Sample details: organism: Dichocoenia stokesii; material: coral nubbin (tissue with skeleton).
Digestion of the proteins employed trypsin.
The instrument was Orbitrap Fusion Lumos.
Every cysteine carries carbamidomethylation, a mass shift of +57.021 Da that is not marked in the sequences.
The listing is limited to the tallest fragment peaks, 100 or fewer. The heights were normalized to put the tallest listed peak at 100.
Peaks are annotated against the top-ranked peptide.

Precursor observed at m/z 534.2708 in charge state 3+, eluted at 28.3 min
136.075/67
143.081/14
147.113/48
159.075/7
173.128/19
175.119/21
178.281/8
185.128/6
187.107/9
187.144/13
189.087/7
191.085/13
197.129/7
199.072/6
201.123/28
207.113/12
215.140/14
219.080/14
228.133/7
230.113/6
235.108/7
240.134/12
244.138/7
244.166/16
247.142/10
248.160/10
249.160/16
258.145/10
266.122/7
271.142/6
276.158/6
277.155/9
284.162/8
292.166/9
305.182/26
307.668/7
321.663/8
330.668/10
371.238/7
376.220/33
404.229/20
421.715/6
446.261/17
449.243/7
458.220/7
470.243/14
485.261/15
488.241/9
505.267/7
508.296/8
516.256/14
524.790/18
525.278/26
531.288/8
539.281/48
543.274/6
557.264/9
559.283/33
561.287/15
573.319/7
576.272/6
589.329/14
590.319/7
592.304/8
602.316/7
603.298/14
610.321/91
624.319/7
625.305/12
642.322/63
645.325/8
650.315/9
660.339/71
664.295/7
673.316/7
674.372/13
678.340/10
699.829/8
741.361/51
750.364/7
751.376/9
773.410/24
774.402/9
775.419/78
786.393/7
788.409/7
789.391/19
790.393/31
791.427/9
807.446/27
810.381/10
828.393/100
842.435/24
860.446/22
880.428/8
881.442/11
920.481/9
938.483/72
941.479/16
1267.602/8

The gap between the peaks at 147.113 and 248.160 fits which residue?
For a gap of 101.047, the match is threonine (T), with residue mass 101.048.

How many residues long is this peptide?
17 residues.

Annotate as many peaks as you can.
{"y1": 147.113, "y2": 248.160, "y3": 305.182, "y4": 376.220, "y5": 539.281, "y6": 610.321, "y7": 741.361, "y8": 828.393, "y9": 941.479, "b6": 488.241, "b7": 559.283, "b8": 660.339, "b8²⁺": 330.668, "b9": 773.410, "b10": 860.446, "y6-H2O": 592.304, "y8-H2O": 810.381, "b3-NH3": 240.134, "b7-H2O²⁺": 271.142, "b8-H2O": 642.322, "b8-H2O²⁺": 321.663, "b10-H2O": 842.435, "a7": 531.288, "int. SA": 159.075, "int. LS-CO": 173.128, "int. TL-CO": 187.144, "int. SM-CO": 191.085, "int. TL-H2O": 197.129, "int. LS": 201.123, "int. AY-CO": 207.113, "int. TL": 215.140, "int. SM": 219.080, "int. AGT": 230.113, "int. AY": 235.108, "Imm-Y": 136.075}

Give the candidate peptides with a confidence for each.
  KAGSGSATLSMAYAGTK (confident)

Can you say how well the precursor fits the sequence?
The mass error is -1.3 ppm, as the calculated m/z is 534.2715.

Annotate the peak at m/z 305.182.
At m/z 305.182: y3, corresponding to the last 3 residues (GTK), charge 1+.

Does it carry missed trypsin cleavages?
missed=1; after K1.

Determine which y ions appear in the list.
y1, y2, y3, y4, y5, y6, y7, y8 and y9.